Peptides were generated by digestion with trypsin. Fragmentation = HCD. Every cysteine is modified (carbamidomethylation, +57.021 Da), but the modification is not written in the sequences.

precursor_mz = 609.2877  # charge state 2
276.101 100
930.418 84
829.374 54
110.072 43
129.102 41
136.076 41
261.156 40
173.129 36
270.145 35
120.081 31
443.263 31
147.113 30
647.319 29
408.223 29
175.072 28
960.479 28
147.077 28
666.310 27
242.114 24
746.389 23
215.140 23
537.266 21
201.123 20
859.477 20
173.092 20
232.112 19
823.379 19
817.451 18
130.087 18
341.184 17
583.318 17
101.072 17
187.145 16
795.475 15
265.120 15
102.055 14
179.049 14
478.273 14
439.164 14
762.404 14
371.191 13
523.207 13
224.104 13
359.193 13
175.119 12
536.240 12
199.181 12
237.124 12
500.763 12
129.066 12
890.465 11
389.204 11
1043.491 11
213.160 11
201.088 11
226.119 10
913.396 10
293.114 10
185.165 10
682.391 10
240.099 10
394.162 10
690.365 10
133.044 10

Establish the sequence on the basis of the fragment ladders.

The uncharged mass of the precursor at m/z 609.2877 (2+) is 1216.561 Da.

Start at 19.018 (water plus a proton) and follow the y series from the C-terminus:
y1 147.113: +128.095 = K
y2 261.156: +114.043 = N
y3 408.223: +147.067 = F
y4 537.266: +129.043 = E
y5 666.310: +129.044 = E
y6 829.374: +163.064 = Y
y7 930.418: +101.044 = T
Beyond the last y ion, up to the whole peptide (MH+): 287.15 = maybe M + R; order not shown

Here is the b series, read from the N-terminus and starting from a proton (1.007):
b2 175.072: +174.065 = a gap consistent with S + S
b4 389.204: +214.132 = maybe L/I + T; order not shown

Between the cleavages of b 175.072 and y 930.418, by the precursor mass: 113.09 = L/I

The steps fix [174.065 Da]LTYEEFNK, where a mass stands for residues that they leave open. Any L could be I.

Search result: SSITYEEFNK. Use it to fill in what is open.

SS accounts for the 174.065 gap (calc. 174.064).
The whole peptide comes to 1216.561 Da, against 1216.561 measured.

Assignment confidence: confident, 99%
Annotated peaks:
102.055: imm. E
120.081: imm. F
129.102: y1-H2O
130.087: y1-NH3
136.076: imm. Y
147.077: a2
147.113: y1
175.072: b2
261.156: y2
270.145: b3-H2O
371.191: b4-H2O
389.204: b4
394.162: internal-TYE
408.223: y3
523.207: internal-TYEE
537.266: y4
666.310: y5
829.374: y6
913.396: y7-NH3
930.418: y7